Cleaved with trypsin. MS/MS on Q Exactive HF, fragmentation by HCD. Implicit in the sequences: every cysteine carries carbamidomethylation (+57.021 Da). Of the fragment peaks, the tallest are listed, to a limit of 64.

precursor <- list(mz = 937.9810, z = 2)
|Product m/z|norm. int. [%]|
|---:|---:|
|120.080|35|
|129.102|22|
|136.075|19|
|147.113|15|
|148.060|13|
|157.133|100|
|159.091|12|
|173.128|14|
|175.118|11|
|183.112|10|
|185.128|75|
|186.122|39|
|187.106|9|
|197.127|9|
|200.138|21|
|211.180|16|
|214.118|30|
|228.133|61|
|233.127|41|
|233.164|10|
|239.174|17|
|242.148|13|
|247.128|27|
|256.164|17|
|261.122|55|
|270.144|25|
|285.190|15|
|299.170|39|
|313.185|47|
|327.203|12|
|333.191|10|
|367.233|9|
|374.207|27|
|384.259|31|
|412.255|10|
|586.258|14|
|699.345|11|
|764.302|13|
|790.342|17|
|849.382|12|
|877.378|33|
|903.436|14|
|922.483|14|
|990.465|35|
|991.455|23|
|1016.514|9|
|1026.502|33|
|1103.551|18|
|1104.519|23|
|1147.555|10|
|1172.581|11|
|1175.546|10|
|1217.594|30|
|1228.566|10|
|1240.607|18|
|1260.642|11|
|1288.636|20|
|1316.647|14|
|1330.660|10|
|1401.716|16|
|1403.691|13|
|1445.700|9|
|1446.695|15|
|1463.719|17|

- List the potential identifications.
  #1 AIAGVSGFGYDHLILNVE (99%)

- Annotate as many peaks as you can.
  148.060 y1 | 247.128 y2 | 1172.581 y10 | 1463.719 y13 | 185.128 b2 | 256.164 b3 | 313.185 b4 | 412.255 b5 | 1175.546 b12 | 1288.636 b13 | 1401.716 b14 | 1445.700 y13-H2O | 1446.695 y13-NH3 | 157.133 a2 | 285.190 a4 | 384.259 a5 | 1147.555 a12 | 1260.642 a13 | 228.133 AGV internal | 242.148 IAG internal | 327.203 LNV internal | 120.080 Imm-F | 136.075 Imm-Y

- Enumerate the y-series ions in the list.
  y1, y2, y10 and y13.

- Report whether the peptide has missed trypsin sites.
  None were missed.